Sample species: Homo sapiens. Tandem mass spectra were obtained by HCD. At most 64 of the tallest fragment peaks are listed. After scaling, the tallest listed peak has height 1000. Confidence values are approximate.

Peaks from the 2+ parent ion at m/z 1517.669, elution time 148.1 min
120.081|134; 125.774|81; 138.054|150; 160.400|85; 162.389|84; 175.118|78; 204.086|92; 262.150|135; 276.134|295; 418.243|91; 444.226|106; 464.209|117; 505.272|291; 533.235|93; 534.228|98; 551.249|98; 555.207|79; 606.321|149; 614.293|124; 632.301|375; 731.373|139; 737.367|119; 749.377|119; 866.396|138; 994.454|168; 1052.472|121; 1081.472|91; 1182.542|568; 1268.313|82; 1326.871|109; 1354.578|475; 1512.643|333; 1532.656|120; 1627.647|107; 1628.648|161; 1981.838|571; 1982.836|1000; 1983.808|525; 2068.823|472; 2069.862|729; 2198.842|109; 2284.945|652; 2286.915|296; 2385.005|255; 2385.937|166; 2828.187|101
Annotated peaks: 175.118: y1 +R, 262.150: y2 +S, 418.243: y4 +GV, 505.272: y5 +S, 606.321: y6 +T, 737.367: y7 +M, 866.396: y8 +E, 994.454: y10 +GA, 1081.472: y11 +S, 1182.542: y12 +T, 1354.578: y14 +GD, 1512.643: y16 +SA, 1627.647: y17 +D, 1981.838: y20 +PQE, 2068.823: y21 +S, 2284.945: y23 +SE, 464.209: b4, 551.249: b5 +S, 749.377: b7 +VV, 1052.472: b10 +SES, 2828.187: y28-NH3, 533.235: b5-H2O, 534.228: b5-NH3, 632.301: b6-H2O, 731.373: b7-H2O, 276.134: int. FQ, 120.081: imm F, 1628.648: y17 isotope, 1982.836: y20 isotope
Rank 1: STFQSVVSESPQEDSAGDTSGAEMTSGVSR as its M+1 isotope
Estimated confidence: 90%
Mods: none
Elemental formula: C121H193N35O54S
Monoisotopic mass: 3032.3153 Da
Backbone bonds with an ion: 18 of 29
Observed mass: 3033.323 Da (M+1 peak)
Residues the ladder does not order: S1-Q4, S8-E9, P11-E13, S15-A16, G17-D18, G21-A22, G27-V28